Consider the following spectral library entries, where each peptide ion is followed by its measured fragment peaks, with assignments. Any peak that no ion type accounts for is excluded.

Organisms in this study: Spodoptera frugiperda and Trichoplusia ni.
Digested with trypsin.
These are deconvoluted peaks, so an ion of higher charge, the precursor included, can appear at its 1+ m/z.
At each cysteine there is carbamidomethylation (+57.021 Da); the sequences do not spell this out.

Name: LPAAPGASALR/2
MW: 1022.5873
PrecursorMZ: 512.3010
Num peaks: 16
141.102 5 int. PA-CO
169.098 15 int. PA
175.118 5 y1
183.149 8 a2
211.143 7 b2
240.134 23 int. PAA
282.181 14 b3
288.200 1 y2
325.224 9 a4
353.221 6 b4
371.716 2 y8++
574.335 3 y6
671.385 100 y7
742.423 20 y8
813.459 32 y9
910.512 32 y10
Probability correct: 99%